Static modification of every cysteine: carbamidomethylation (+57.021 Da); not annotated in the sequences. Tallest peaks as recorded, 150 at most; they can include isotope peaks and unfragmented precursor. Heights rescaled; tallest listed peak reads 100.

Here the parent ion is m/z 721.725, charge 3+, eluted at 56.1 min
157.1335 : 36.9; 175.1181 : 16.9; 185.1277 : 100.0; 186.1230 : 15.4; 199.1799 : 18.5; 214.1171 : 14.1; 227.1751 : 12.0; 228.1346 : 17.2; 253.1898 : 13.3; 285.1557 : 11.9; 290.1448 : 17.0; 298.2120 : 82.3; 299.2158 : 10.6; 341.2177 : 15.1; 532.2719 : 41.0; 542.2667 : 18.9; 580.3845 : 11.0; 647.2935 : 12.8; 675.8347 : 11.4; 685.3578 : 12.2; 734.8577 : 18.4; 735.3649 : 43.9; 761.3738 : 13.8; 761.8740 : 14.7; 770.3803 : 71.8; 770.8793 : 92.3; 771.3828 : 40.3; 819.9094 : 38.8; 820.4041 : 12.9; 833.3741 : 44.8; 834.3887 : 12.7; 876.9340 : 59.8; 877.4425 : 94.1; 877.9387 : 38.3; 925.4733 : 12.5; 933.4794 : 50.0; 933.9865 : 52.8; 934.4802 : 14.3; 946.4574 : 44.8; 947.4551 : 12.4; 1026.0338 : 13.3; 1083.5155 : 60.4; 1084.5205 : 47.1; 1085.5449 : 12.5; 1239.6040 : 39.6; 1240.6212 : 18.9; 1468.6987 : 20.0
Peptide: LALLNVATQGVHLWDLEDR
ID confidence: high, 99%
Also possible: none found
Mods: none
Molecular formula: C97H155N27O29
Monoisotopic mass: 2162.1484 Da
Measured neutral mass: 2162.153 Da
Order not fixed by the main ion series: L1-A2, T8-Q9, G10-V11, L16-E17
Identified fragments:
157.1335,a2
175.1181,y1
185.1277,b2
186.1230,NV-CO internal
199.1799,LL-CO internal
214.1171,NV internal
227.1751,LL internal
228.1346,LN internal
285.1557,NVA internal
290.1448,y2
298.2120,b3
299.2158,b3 13C
341.2177,LLN internal
532.2719,y4
542.2667,y8^2+
647.2935,y5
734.8577,y12^2+
761.3738,y13-H2O^2+
761.8740,y13-NH3^2+
770.3803,y13^2+
770.8793,y13^2+ 13C
771.3828,y13^2+ 13C2
819.9094,y14^2+
820.4041,y14^2+ 13C
833.3741,y6
876.9340,y15^2+
877.4425,y15^2+ 13C
877.9387,y15^2+ 13C2
933.4794,y16^2+
933.9865,y16^2+ 13C
934.4802,y16^2+ 13C2
946.4574,y7
947.4551,y7 13C
1083.5155,y8
1084.5205,y8 13C
1239.6040,y10
1468.6987,y12

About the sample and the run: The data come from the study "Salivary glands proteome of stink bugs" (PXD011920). Salivary glands of four mature females per species dissected, sonicated in extraction buffer, centrifuged; reduced, alkylated, 2D Clean-Up Kit, in-solution trypsin digestion; nanoLC-ESI Q Exactive Plus, positive mode. Experimental condition: material: salivary glands (mature females); extract: soluble protein, trypsin digest. The enzyme used for digestion was trypsin. Acquisition was done on Q Exactive Plus.